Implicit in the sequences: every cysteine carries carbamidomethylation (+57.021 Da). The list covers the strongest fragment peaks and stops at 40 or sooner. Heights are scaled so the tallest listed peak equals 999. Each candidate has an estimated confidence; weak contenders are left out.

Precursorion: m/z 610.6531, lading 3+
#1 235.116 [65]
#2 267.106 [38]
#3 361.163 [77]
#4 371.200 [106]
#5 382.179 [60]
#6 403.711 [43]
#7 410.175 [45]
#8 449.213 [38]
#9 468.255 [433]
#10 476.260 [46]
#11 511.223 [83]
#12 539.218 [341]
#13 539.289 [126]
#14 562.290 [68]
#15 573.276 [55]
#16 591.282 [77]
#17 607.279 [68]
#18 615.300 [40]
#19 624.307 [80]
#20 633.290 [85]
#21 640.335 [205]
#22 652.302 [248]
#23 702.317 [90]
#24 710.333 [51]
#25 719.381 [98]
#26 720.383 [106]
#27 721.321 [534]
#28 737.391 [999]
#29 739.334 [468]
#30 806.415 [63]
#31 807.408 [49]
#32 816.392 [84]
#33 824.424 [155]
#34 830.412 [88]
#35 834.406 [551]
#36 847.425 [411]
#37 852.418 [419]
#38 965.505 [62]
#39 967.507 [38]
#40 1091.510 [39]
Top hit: SGQHELSLIQPTAPHSK (confident)
Molecular formula: C79H128N24O26
Monoisotopic mass: 1828.9432 Da
Precursor mass error: -3.1 ppm
Matched intensity: 78%
Observed mass: 1828.937 Da
Residues the ladder does not order: S1-H4, H15-K17
Peaks accounted for: y3 = 371.200, y4 = 468.255, y5 = 539.289, y6 = 640.335, y7 = 737.391, b4 = 410.175, b5 = 539.218, b6 = 652.302, b7 = 739.334, b8 = 852.418, b9 = 965.505, y7-H2O = 719.381, b7-H2O = 721.321, b7-H2O(2+) = 361.163, b8-H2O = 834.406, a4 = 382.179, a5 = 511.223, a6 = 624.307, a8 = 824.424, int PH = 235.116, int HE = 267.106, int PTAPHS = 591.282

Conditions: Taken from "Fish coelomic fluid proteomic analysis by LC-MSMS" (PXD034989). Proteolysis: trypsin. Instrument: timsTOF Pro.